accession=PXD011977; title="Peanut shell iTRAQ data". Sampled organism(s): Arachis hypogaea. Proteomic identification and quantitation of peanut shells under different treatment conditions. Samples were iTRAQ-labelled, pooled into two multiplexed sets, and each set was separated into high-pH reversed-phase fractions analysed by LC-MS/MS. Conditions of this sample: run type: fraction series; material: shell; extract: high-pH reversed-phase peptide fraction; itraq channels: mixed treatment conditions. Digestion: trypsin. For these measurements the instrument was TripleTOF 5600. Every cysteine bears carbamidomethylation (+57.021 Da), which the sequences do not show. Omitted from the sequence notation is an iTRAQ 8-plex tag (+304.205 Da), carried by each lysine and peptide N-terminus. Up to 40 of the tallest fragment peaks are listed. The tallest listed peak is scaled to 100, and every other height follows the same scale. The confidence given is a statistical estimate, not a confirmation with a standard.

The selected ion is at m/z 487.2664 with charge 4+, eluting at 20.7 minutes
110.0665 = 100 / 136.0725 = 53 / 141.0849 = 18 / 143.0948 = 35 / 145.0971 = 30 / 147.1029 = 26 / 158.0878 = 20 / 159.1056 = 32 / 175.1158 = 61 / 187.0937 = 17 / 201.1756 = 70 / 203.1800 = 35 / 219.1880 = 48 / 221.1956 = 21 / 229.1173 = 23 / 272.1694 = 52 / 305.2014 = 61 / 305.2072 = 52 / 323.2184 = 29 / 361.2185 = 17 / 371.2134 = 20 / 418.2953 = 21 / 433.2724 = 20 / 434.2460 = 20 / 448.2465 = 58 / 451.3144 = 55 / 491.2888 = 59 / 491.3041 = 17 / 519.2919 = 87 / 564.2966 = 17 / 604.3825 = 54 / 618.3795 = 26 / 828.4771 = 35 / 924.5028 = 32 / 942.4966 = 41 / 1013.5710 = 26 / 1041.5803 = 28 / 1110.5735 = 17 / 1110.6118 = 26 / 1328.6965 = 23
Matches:
#1 WIHSNVSAEVASSVR | 0.99
Modifications: only the fixed ones; Error: +2.1 ppm; Share of listed intensity explained: 35%; Stretches of unproven order: H3-S4, S7-E9, S13-V14
Peaks accounted for:
110.0665 = 100 "none" / 136.0725 = 53 "none" / 141.0849 = 18 "none" / 143.0948 = 35 "none" / 145.0971 = 30 "none" / 147.1029 = 26 "none" / 158.0878 = 20 "none" / 159.1056 = 32 "none" / 175.1158 = 61 "y1" / 187.0937 = 17 "none" / 201.1756 = 70 "none" / 203.1800 = 35 "none" / 219.1880 = 48 "none" / 221.1956 = 21 "none" / 229.1173 = 23 "none" / 272.1694 = 52 "none" / 305.2014 = 61 "none" / 305.2072 = 52 "none" / 323.2184 = 29 "none" / 361.2185 = 17 "y3" / 371.2134 = 20 "none" / 418.2953 = 21 "none" / 433.2724 = 20 "none" / 434.2460 = 20 "none" / 448.2465 = 58 "y4" / 451.3144 = 55 "none" / 491.2888 = 59 "b1" / 491.3041 = 17 "none" / 519.2919 = 87 "y5" / 564.2966 = 17 "none" / 604.3825 = 54 "b2" / 618.3795 = 26 "none" / 828.4771 = 35 "b4" / 924.5028 = 32 "b5-H2O" / 942.4966 = 41 "b5" / 1013.5710 = 26 "none" / 1041.5803 = 28 "b6" / 1110.5735 = 17 "none" / 1110.6118 = 26 "b7-H2O" / 1328.6965 = 23 "b9"